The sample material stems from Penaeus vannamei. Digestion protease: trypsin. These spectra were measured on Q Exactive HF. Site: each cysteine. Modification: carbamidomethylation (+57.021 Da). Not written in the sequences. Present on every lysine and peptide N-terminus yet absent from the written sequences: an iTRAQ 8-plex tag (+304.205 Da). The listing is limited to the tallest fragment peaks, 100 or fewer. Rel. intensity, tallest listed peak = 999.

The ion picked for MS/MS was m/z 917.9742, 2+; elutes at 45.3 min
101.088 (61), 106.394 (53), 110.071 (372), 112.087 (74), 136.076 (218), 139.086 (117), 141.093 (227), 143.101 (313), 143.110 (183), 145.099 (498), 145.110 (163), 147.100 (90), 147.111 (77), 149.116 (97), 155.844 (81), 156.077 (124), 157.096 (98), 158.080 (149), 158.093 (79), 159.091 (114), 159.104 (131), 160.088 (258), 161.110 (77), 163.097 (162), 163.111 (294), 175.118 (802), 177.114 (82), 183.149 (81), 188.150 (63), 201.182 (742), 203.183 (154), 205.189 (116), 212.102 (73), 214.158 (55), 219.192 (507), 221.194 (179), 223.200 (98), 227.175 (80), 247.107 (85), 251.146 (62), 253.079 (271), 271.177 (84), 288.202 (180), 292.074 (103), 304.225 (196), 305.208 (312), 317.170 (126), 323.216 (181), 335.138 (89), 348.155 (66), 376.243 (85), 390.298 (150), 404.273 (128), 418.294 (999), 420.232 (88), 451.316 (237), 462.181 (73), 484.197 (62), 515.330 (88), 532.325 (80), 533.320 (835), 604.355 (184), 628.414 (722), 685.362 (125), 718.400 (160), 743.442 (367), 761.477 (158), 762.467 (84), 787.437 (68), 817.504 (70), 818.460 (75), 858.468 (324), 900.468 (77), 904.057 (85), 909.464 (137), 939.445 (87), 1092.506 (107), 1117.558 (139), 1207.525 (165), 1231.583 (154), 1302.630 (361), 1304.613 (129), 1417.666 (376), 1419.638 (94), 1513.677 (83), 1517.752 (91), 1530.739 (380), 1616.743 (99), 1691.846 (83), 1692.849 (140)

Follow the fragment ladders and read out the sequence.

Precursor m/z = 917.9742, charge = 2+, neutral mass = 1833.934 Da.

We read the y series from the C-terminus, starting from water plus a proton (19.018):
y1 175.118: +156.100 = R
y2 288.202: +113.084 = L/I
y4 515.330: +227.128 = a gap that fits A + R, or L/I + N, or Q + V (order open)
y5 628.414: +113.084 = L/I
y6 743.442: +115.028 = D
y7 858.468: +115.026 = D
y ion 1117.558: +259.090 = a gap that fits C(+57.02) + V, or M + Q (order open)
y ion 1231.583: +114.025 = N
y ion 1302.630: +71.047 = A
y ion 1417.666: +115.036 = D
What is left from the last y ion to MH+: 417.28 = L/I with the terminal +304.21

b series, N-terminal end first, starting from the mass of a proton (1.007):
b1 418.294: +417.287 = L/I with the terminal +304.21
b2 533.320: +115.026 = D
b3 604.355: +71.035 = A
b4 718.400: +114.045 = N
b ion 1092.506: +374.106 = a stretch that the mass alone does not identify
b ion 1207.525: +115.019 = D

Partial sequence: LDAN[259.090]DDL[227.128]LR. I and L are not distinguished.

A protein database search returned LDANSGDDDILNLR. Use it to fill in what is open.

- SGD: calculated 259.080, observed 259.090
- LN: calculated 227.127, observed 227.128
Calculated mass 1833.938 Da; observed 1833.934 Da.

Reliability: almost certain
Assigned peaks: 418.294 (b1), 533.320 (b2), 175.118 (y1), 628.414 (y5), 1530.739 (b12-NH3), 1417.666 (y13), 743.442 (y6), 1302.630 (y12), 858.468 (y7), 604.355 (b3), 288.202 (y2), 1207.525 (b9), 718.400 (b4), 1231.583 (y11), 390.298 (a1), 1117.558 (y10), 909.464 (parent-NH3²⁺), 1092.506 (b8), 515.330 (y4), 271.177 (y2-NH3), 227.175 (internal IL), 158.093 (y1-NH3), 112.087 (imm R-NH3), 787.437 (b5-H2O)